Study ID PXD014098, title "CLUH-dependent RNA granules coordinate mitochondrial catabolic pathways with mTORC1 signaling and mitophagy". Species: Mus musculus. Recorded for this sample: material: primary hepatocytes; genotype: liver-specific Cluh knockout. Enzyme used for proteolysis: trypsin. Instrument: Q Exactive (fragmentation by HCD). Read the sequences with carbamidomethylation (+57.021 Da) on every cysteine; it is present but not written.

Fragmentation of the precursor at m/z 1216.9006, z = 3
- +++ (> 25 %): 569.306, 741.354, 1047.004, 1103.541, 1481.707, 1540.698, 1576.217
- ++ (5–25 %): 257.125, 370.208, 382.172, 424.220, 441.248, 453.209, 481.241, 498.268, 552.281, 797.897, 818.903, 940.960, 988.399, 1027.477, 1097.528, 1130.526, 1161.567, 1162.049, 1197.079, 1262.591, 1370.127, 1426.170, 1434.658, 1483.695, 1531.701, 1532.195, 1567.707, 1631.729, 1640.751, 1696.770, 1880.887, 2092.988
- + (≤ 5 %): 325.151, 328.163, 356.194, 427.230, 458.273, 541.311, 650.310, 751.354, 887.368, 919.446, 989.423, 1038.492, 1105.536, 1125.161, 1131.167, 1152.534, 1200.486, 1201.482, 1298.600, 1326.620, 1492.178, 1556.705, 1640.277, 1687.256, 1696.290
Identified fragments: internal QQ (257.125) | internal QQA (328.163) | internal VQQ (356.194) | b4 (370.208) | internal AVQQ (427.230) | b5-NH3 (481.241) | b5 (498.268) | a6 (541.311) | y12++ (552.281) | b6 (569.306) | y7 (650.310) | y16++ (741.354) | y8 (751.354) | y17++ (797.897) | y10 (919.446) | y20++ (940.960) | y22-NH3++ (1038.492) | y22++ (1047.004) | y23++ (1097.528) | y12 (1103.541) | y24-H2O++ (1152.534) | y24++ (1161.567) | y25++ (1197.079) | y26++ (1262.591) | y27++ (1326.620) | y28++ (1370.127) | y29-NH3++ (1426.170) | y29++ (1434.658) | y16 (1481.707) | y30++ (1492.178) | y31-H2O++ (1531.701) | y31-NH3++ (1532.195) | y31++ (1540.698) | b15 (1556.705) | y32-NH3++ (1567.707) | y32++ (1576.217) | y33-NH3++ (1631.729) | y20 (1880.887) | y22 (2092.988)
Sequence: AAVQQAPDESQMAQTPDGTQLPSGHPSPATSQGSGSK, probability 99%
Mods: none | Elemental formula: C149H238N46O59S | Calculated monoisotopic mass: 3647.6758 Da | Error: +1.1 ppm | Backbone bonds with an ion: 19 of 36 | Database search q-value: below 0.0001 | Organism: Mus musculus | Precursor neutral mass: 3647.680 Da | Residues the ladder does not order: A1-Q4, P16-D17, G18-Q20, P22-H25, P26-S27, P28-A29, S31-K37